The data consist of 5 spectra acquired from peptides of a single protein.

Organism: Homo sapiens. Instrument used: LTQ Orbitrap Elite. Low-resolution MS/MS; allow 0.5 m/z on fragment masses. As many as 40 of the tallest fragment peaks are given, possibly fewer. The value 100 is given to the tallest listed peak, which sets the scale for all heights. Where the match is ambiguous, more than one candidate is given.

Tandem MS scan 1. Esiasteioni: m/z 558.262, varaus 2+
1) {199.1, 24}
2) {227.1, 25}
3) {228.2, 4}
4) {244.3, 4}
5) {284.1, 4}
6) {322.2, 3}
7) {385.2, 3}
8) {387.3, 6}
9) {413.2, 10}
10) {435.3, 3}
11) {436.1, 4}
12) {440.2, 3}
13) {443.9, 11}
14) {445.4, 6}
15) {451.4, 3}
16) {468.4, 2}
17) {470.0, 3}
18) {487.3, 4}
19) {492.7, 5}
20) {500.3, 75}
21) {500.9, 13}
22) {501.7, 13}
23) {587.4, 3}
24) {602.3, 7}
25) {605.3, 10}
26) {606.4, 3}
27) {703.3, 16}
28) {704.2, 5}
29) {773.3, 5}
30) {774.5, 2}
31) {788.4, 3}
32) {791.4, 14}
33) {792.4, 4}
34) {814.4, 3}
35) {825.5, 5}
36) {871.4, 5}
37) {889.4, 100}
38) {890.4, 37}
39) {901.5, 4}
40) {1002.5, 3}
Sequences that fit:
1. ILGETS[Phospho]LM[Oxidation]R (prob. 0.90)
2. ILGET[Phospho]SLM[Oxidation]R (prob. 0.05)
Positional isomers that this scan does not fully resolve.
Identified fragments, taking the likeliest candidate: {"y7": 889.4, "y7 iso1": 890.4, "b2": 227.1, "a2": 199.1, "y5": 703.3, "y7-H3PO4": 791.4, "b4": 413.2, "y5-H3PO4": 605.3, "y4": 602.3, "y5 iso1": 704.2, "y7-H2O": 871.4, "y7-H3PO4 iso1": 792.4, "b3": 284.1, "y3": 435.3, "y6-H2O": 814.4, "y2": 322.2, "y5-H3PO4 iso1": 606.4, "y8": 1002.5}

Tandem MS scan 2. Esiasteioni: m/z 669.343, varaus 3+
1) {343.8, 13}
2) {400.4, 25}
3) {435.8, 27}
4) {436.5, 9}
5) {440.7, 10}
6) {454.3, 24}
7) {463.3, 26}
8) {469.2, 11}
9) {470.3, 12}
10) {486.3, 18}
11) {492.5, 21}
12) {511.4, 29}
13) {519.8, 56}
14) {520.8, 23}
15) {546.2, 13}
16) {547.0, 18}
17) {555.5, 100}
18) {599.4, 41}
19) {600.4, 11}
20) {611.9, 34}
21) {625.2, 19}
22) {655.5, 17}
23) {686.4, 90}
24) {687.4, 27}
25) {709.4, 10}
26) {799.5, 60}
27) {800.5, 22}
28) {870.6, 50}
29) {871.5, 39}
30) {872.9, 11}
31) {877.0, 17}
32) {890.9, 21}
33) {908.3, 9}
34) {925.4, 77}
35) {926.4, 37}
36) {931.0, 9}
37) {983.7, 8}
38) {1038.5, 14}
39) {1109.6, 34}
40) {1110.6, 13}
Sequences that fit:
1. RPLNNNSEIALSLS[Phospho]RNK (prob. 0.90)
2. RPLNNNSEIALS[Phospho]LSRNK (prob. 0.10)
Positional isomers that this scan does not fully resolve.
Identified fragments, taking the likeliest candidate: {"b10++": 555.5, "y6-H3PO4": 686.4, "b8 or y16++": 925.4, "y7-H3PO4": 799.5, "b9++": 519.8, "y5-H3PO4": 599.4, "b10": 1109.6, "b11++": 611.9, "y6-H3PO4 iso1": 687.4, "y8-H3PO4++": 435.8, "b8++ or b4-H2O": 463.3, "b8-H2O++": 454.3, "y7-H3PO4 iso1": 800.5, "y9-H3PO4++": 492.5, "y4-H3PO4": 486.3, "b12++": 655.5, "y15++": 877.0, "b9": 1038.5, "y6-H3PO4++": 343.8, "b10 iso1": 1110.6, "y5-H3PO4 iso1": 600.4, "b6": 709.4}

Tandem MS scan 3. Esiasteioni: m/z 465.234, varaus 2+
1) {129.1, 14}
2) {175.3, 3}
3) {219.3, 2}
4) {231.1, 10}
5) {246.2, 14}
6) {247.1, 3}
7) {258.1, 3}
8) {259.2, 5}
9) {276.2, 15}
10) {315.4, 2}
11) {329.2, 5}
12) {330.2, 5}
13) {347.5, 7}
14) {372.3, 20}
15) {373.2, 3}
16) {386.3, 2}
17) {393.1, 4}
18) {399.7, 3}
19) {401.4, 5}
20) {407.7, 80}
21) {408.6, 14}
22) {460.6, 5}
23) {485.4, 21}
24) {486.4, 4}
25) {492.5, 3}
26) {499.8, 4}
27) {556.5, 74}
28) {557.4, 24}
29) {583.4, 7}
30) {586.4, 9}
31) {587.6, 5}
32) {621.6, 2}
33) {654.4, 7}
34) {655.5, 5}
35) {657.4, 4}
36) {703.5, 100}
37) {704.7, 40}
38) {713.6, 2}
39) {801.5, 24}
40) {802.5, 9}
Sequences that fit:
1. KFAIGS[Phospho]AR (prob. 0.99)
Identified fragments: {"y7-H3PO4": 703.5, "y6-H3PO4": 556.5, "y7-H3PO4 iso1": 704.7, "y7": 801.5, "y6-H3PO4 iso1": 557.4, "y5-H3PO4": 485.4, "y4-H3PO4": 372.3, "b2": 276.2, "y2": 246.2, "b4++": 231.1, "y7 iso1": 802.5, "b6-H3PO4": 586.4, "y5": 583.4, "y6": 654.4, "b2-NH3": 259.2, "b4": 460.6, "y7++": 401.4, "y5-H3PO4 iso1": 486.4, "b7-H3PO4": 657.4, "b2-H2O": 258.1, "y4-H3PO4 iso1": 373.2, "y1": 175.3, "y3-H3PO4": 315.4}

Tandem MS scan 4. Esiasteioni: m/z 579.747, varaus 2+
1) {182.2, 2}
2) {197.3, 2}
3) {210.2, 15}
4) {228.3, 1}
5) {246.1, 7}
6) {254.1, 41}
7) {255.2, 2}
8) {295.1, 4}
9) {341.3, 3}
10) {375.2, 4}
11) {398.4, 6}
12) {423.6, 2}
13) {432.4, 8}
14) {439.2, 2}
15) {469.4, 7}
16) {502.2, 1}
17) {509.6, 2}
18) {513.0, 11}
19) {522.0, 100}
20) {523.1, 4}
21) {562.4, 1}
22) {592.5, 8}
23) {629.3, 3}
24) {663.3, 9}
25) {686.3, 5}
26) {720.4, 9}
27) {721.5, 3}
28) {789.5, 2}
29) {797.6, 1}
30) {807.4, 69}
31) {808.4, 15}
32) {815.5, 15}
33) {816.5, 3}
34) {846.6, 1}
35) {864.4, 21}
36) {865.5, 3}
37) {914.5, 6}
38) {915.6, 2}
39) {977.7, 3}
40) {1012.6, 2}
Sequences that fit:
1. T[Phospho]LGSGAC[Carbamidomethyl]GEVK (prob. 0.99)
Identified fragments: {"y8": 807.4, "b3-H3PO4": 254.1, "y9": 864.4, "y8 iso1": 808.4, "b9-H3PO4": 815.5, "y6": 663.3, "y7": 720.4, "y4": 432.4, "y2": 246.1, "b6-H3PO4": 469.4, "b5-H3PO4": 398.4, "b10-H3PO4": 914.5, "b8-H3PO4": 686.3, "y3": 375.2, "b2": 295.1, "b4-H3PO4": 341.3, "y9 iso1": 865.5, "b7-H3PO4": 629.3, "b9-H3PO4 iso1": 816.5, "y7 iso1": 721.5, "b4": 439.2, "b2-H3PO4": 197.3, "b10-H3PO4 iso1": 915.6}

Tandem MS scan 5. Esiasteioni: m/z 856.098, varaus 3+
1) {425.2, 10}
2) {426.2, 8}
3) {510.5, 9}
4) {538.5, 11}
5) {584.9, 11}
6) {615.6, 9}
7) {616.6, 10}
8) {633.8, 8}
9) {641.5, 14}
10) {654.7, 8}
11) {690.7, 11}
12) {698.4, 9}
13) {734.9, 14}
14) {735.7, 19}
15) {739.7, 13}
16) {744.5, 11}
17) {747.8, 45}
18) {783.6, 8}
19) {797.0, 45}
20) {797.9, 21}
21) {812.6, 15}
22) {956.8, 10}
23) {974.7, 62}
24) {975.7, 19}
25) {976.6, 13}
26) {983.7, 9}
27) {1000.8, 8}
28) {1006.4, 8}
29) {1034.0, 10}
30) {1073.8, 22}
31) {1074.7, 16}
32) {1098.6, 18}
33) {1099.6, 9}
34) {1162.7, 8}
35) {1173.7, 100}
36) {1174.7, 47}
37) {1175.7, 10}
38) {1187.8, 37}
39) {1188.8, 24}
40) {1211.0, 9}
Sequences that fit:
1. FAIGS[Phospho]AREADPALNVETEIEILK (prob. 0.99)
Identified fragments: {"y8": 974.7, "b14++": 747.8, "b15++": 797.0, "y10": 1187.8, "y10 iso1": 1188.8, "y9": 1073.8, "y8 iso1": 975.7, "b10": 1098.6, "y9 iso1": 1074.7, "b16-H3PO4++": 812.6, "b13-H3PO4++": 641.5, "y6": 744.5, "b13++": 690.7, "b12-H3PO4++": 584.9, "y8-H2O": 956.8, "y5": 615.6, "b22++": 1211.0, "b9": 983.7, "b10 iso1": 1099.6, "b10-H3PO4": 1000.8, "y18++": 1006.4}

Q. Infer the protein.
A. Serine/threonine-protein kinase Chk2 (CHEK2, O96017).

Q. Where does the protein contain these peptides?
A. RPLNNNSEIALSLSRNK (181-197), TLGSGACGEVK (225-235), KFAIGSAR (255-262), FAIGSAREADPALNVETEIEILK (256-278), ILGETSLMR (374-382).

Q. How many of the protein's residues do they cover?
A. That is 61 of 543 residues, so 11%.